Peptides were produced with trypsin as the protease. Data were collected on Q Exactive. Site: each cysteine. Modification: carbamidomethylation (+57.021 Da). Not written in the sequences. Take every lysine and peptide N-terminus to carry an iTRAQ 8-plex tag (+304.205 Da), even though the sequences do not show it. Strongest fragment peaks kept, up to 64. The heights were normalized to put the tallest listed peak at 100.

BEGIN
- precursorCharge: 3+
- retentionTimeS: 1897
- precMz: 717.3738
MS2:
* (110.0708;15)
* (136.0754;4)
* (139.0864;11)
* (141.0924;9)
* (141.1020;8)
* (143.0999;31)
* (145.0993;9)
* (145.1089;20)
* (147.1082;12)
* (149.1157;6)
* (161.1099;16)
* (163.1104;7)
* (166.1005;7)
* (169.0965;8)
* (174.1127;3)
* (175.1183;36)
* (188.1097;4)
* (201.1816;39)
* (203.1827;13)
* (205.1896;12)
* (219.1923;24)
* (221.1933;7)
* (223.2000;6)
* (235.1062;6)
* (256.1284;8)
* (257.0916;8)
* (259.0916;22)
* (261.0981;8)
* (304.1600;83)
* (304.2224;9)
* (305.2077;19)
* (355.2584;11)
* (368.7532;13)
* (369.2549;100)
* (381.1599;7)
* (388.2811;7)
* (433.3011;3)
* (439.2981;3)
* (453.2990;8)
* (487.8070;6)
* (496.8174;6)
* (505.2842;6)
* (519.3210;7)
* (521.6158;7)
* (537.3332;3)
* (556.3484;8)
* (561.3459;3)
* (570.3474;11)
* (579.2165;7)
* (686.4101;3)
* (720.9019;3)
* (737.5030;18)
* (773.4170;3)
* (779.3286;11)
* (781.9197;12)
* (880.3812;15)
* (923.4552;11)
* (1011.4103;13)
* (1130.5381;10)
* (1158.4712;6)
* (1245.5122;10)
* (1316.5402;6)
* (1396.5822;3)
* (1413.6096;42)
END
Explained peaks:
* 175.1183 = y1
* 304.1600 = y2
* 579.2165 = y4
* 779.3286 = y6
* 880.3812 = y7
* 1011.4103 = y8
* 1158.4712 = y9
* 1245.5122 = y10
* 1316.5402 = y11
* 1413.6096 = y12
* 737.5030 = b1
* 369.2549 = b1 2+
* 453.2990 = b3 2+
* 496.8174 = b4 2+
* 570.3474 = b5 2+
* 686.4101 = b7 2+
* 381.1599 = y6-H2O 2+
* 1396.5822 = y12-NH3
* 487.8070 = b4-H2O 2+
* 561.3459 = b5-H2O 2+
* 720.9019 = b8-H2O 2+
* 141.1020 = PA-CO internal
* 169.0965 = PA internal
* 235.1062 = SF internal
* 256.1284 = PAS internal
* 305.2077 = whole tag
Plausible peptides:
#1 KPASFMTSICDER, 99%
Modifications: only the fixed ones
Monoisotopic mass: 2149.1121 Da
Backbone bonds with an ion: 10 of 12
Observed mass: 2149.100 Da
Stretches of unproven order: S8-I9, C10-D11